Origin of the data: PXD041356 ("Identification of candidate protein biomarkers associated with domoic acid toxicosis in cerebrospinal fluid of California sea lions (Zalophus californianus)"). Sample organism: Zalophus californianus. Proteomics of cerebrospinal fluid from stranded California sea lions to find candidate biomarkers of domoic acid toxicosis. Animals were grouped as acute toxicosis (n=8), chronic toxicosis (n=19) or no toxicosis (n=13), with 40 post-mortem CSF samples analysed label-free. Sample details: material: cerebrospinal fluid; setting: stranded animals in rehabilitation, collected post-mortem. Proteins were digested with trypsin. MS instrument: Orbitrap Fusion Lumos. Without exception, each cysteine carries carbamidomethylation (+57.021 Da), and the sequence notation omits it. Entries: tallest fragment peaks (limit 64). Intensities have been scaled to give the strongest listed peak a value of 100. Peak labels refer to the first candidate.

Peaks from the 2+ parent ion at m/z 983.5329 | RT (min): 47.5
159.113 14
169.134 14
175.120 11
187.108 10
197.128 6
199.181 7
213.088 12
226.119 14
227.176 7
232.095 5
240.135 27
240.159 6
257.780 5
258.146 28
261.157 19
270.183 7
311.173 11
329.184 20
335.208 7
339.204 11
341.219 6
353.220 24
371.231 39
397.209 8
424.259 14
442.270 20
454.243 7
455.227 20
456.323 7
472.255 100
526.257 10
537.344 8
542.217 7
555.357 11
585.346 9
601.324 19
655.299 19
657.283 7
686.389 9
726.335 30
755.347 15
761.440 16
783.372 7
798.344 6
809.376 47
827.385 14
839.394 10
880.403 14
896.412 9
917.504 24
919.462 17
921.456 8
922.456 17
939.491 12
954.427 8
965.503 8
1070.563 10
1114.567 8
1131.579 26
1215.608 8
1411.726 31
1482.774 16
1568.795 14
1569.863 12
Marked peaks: y2 (261.157), y4 (472.255), y5 (585.346), y6 (686.389), y11 (1215.608), y13 (1411.726), y14 (1482.774), b2 (258.146), b3 (371.231), b5 (555.357), y4-H2O (454.243), y4-NH3 (455.227), b2-H2O (240.135), b3-H2O (353.220), b5-H2O (537.344), internal-APVA (339.204), internal-PVAE (397.209), internal-PVAEE (526.257), internal-PVAEEE (655.299)
Candidate: EKLIAPVAEEEATIPNNK [fairly high, 85%]; alternatively EKLAIPVAEEEATIPNNK [very low, 5%]
The peaks leave doubt about the order of one residue pair.
Explained intensity: 41%
Backbone bonds with an ion: 9 of 17
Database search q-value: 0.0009
Neutral mass: 1965.051 Da